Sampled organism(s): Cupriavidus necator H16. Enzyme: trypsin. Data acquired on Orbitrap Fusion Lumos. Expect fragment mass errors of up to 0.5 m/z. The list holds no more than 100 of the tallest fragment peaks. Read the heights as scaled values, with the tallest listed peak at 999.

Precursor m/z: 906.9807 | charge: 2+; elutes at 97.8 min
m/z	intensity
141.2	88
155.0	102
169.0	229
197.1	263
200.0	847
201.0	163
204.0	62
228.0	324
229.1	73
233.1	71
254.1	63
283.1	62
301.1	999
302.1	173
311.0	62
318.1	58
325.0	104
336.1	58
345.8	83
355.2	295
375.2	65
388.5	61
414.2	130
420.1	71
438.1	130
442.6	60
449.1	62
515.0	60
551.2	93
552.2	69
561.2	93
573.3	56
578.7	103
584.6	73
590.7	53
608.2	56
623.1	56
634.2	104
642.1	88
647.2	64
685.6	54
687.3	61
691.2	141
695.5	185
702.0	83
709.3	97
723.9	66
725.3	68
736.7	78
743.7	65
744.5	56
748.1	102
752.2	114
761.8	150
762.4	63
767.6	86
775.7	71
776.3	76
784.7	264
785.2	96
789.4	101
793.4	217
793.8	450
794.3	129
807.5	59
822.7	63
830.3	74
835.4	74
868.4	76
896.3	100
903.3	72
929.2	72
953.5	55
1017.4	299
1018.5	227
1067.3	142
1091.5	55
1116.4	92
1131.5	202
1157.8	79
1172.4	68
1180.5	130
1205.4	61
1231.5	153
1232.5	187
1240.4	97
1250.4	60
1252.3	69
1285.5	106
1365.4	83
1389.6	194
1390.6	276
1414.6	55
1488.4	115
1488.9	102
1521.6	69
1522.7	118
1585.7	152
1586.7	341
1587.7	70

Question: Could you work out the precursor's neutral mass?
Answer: Neutral mass: 1811.947 Da; formula: (m/z − 1.00728) × 2.

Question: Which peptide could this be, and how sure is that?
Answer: NIPVGTTINNVEM(ox)LPGK [99%]

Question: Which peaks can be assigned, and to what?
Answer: 301.1 -> y3; 200.0 -> a2; 793.8 -> y15 2+; 228.0 -> b2; 1017.4 -> y9; 1018.5 -> y9 M+1; 1389.6 -> y13; 695.5 -> y13 2+; 1231.5 -> y11; 1585.7 -> y15; 414.2 -> y4; 325.0 -> b3; 789.4 -> y7; 561.2 -> y5; 903.3 -> y8; 204.0 -> y2; 283.1 -> y3-H2O

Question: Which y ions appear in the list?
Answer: y2, y3, y4, y5, y7, y8, y9, y11, y13 and y15.

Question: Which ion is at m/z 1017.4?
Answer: The ion at m/z 1017.4 is y9, corresponding to the last 9 residues (NNVEMLPGK), charge 1+.